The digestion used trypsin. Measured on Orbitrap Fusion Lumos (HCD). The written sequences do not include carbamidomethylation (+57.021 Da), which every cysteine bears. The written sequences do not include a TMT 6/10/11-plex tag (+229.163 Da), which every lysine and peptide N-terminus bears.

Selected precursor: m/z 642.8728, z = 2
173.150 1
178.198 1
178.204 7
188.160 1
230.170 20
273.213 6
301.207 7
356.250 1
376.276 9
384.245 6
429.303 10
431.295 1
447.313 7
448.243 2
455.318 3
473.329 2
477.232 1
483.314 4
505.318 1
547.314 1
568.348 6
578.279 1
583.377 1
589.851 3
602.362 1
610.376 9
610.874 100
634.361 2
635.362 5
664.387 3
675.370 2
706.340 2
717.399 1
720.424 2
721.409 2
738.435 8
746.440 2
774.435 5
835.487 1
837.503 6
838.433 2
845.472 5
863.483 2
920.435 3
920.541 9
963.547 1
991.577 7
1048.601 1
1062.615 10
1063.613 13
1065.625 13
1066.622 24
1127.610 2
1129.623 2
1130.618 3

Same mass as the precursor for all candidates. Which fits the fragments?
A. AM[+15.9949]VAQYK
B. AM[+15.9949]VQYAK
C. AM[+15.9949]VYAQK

AM[+15.9949]VQYAK (B). Matched b and y ions per candidate: 6 for A, 10 for B and 6 for C.

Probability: 0.99
Fragment matches:
- y1, 376.28
- y2, 447.31
- y3, 610.38
- y4, 738.44
- y5, 837.50
- b1, 301.21
- b2, 448.24
- b3, 547.31
- b4, 675.37
- b5, 838.43
- y2-H2O, 429.30
- y4-H2O, 720.42
- y4-NH3, 721.41
- y6-CH4SO, 920.54
- b2-CH4SO, 384.25
- b3-CH4SO, 483.31
- b5-CH4SO, 774.44
- b6-CH4SO, 845.47
- a1, 273.21
- precursor-CH4SO^2+, 610.87
- precursor-NH3^2+, 634.36
- cleaved tag, 230.17